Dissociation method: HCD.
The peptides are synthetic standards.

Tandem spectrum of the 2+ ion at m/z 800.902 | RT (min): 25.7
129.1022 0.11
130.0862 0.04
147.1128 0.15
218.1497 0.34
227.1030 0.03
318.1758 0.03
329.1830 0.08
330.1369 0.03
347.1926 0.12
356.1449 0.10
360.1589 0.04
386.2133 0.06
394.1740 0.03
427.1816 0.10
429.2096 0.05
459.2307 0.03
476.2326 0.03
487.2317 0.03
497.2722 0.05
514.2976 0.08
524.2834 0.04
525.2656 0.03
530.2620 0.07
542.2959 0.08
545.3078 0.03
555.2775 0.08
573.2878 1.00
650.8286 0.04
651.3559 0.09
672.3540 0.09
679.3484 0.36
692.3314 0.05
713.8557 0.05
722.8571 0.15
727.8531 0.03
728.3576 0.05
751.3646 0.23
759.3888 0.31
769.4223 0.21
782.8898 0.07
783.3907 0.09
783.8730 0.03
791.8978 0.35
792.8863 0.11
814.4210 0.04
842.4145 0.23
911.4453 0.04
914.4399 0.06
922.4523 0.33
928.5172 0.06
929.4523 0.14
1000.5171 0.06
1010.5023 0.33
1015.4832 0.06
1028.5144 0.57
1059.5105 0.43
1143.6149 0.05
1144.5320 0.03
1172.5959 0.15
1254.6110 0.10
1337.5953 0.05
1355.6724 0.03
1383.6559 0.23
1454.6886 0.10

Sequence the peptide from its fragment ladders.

Given a precursor m/z of 800.902 and a charge of 2+, the neutral mass equals 1599.789 Da.

y series from the C-terminal end, starting value H2O + H+ (19.018):
y1 147.1128: +128.0950 = K
y2 218.1497: +71.0369 = A
y3 347.1926: +129.0429 = E
y4 476.2326: +129.0400 = E
y5 573.2878: +97.0552 = P
y6 672.3540: +99.0662 = V
y7 759.3888: +87.0348 = S
y8 922.4523: +163.0635 = Y
y9 1059.5105: +137.0582 = H
y10 1172.5959: +113.0854 = L/I
Last y ion to whole peptide (MH+): 428.20 = unidentified residues

b-ion series, N-terminus onward, starting at 1.007 (a proton):
b? 429.2096: +428.2023 = unidentified residues
b? 542.2959: +113.0863 = L/I
b? 679.3484: +137.0525 = H
b? 842.4145: +163.0661 = Y
b? 929.4523: +87.0378 = S
b? 1028.5144: +99.0621 = V
b? 1254.6110: +226.0966 = a gap (could be E + P, in either order)
b? 1383.6559: +129.0449 = E
b? 1454.6886: +71.0327 = A
(MH+ - H2O) less the final b ion: 128.10 = K

The steps fix [428.2023]LHYSVPEEAK, where a mass stands for residues that they leave open. Mass does not tell L from I, so L stands for either.

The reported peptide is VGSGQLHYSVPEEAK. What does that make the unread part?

The gap of 428.2023 is VGSGQ, calculated 428.202.
Calculated mass 1599.789 Da; observed 1599.789 Da.

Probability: 99%
Assignments: 573.2878 [y5]; 1028.5144 [b10]; 1059.5105 [y9]; 679.3484 [b7]; 791.8978 [precursor-H2O++]; 218.1497 [y2]; 922.4523 [y8]; 1010.5023 [b10-H2O]; 759.3888 [y7]; 842.4145 [b8]; 1383.6559 [b13]; 751.3646 [y14++]; 1172.5959 [y10]; 722.8571 [y13++]; 147.1128 [y1]; 929.4523 [b9]; 347.1926 [y3]; 129.1022 [a2]; 356.1449 [internal PEE]; 1254.6110 [b12]; 1454.6886 [b14]; 427.1816 [internal PEEA]; 651.3559 [a7]; 672.3540 [y6]; 542.2959 [b6]; 555.2775 [y5-H2O]; 329.1830 [y3-H2O]; 514.2976 [a6]; 530.2620 [y9++]; 1000.5171 [a10]; 728.3576 [b14++ M+1]; 429.2096 [b5]; 692.3314 [b13++]; 713.8557 [y13-H2O++]; 130.0862 [y1-NH3]; 814.4210 [a8]; 911.4453 [b9-H2O]; 650.8286 [y11++]; 524.2834 [b6-H2O]; 727.8531 [b14++]; 227.1030 [internal PE]; 525.2656 [b6-NH3]; 476.2326 [y4]; 487.2317 [internal HYSV]